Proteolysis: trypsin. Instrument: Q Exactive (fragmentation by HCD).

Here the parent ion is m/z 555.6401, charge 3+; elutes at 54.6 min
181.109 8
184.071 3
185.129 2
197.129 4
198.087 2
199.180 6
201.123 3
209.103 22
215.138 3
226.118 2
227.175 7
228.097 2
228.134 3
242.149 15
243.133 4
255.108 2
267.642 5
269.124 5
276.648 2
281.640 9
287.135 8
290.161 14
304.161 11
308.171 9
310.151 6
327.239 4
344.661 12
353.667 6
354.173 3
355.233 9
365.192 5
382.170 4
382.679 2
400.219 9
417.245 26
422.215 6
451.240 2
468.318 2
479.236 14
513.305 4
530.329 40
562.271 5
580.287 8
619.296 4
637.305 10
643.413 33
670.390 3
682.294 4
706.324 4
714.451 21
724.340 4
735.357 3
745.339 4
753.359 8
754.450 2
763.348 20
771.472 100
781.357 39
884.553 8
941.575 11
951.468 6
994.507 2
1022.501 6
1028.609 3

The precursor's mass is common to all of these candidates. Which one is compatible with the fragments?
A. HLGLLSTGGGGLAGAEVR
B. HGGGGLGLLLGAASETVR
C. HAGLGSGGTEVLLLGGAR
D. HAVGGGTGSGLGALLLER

Option D.

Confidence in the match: 99%
Peak identities:
- 304.16: y2
- 417.25: y3
- 530.33: y4
- 643.41: y5
- 714.45: y6
- 771.47: y7
- 884.55: y8
- 941.58: y9
- 1028.61: y10
- 209.10: b2
- 308.17: b3
- 365.19: b4
- 422.22: b5
- 479.24: b6
- 580.29: b7
- 637.31: b8
- 724.34: b9
- 781.36: b10
- 951.47: b12
- 1022.50: b13
- 287.14: y2-NH3
- 400.22: y3-NH3
- 513.31: y4-NH3
- 754.45: y7-NH3
- 290.16: b3-H2O
- 562.27: b7-H2O
- 281.64: b7-H2O++
- 619.30: b8-H2O
- 310.15: b8-H2O++
- 706.32: b9-H2O
- 353.67: b9-H2O++
- 763.35: b10-H2O
- 181.11: a2
- 451.24: a6
- 753.36: a10
- 994.51: a13
- 185.13: AL internal
- 199.18: LL-CO internal
- 215.14: LE-CO internal
- 227.18: LL internal
- 228.13: AVG internal
- 242.15: LGA internal
- 243.13: LE internal
- 355.23: LGAL internal